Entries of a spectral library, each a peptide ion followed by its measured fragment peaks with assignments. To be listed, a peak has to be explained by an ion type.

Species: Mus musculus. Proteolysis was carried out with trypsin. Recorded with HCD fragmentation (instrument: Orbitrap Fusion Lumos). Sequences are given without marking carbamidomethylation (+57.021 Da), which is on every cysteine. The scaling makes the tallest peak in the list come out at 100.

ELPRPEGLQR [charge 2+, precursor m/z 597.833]
158.0924 ... 7 "y1-NH3"
175.1191 ... 49 "y1"
215.1395 ... 60 "a2"
225.1252 ... 6 "b2-H2O"
243.1369 ... 9 "b2"
254.1617 ... 9 "internal-PR"
286.1516 ... 8 "y2-NH3"
350.1954 ... 8 "y6^2"
419.7277 ... 8 "y7-NH3^2"
468.2613 ... 54 "y8-NH3^2"
473.2851 ... 29 "y4"
476.7720 ... 37 "y8^2"
496.2877 ... 14 "b4"
524.7991 ... 5 "y9-NH3^2"
533.3141 ... 84 "y9^2"
588.8303 ... 100 "parent-H2O^2"
589.3231 ... 34 "parent-NH3^2"
650.3642 ... 7 "internal-PRPEGL"
681.3640 ... 5 "y6-H2O"
682.3536 ... 6 "y6-NH3"
694.3867 ... 5 "a6"
699.3806 ... 89 "y6"
704.3828 ... 4 "b6-H2O"
722.3851 ... 16 "b6"
761.3941 ... 7 "b7-H2O"
779.4058 ... 11 "b7"
838.4482 ... 12 "y7-NH3"
864.4957 ... 15 "a8"
874.4803 ... 8 "b8-H2O"
875.4711 ... 4 "b8-NH3"
892.4955 ... 30 "b8"
935.5062 ... 67 "y8-NH3"
992.5522 ... 22 "a9"
1002.5348 ... 4 "b9-H2O"
1020.5474 ... 29 "b9"
How sure: high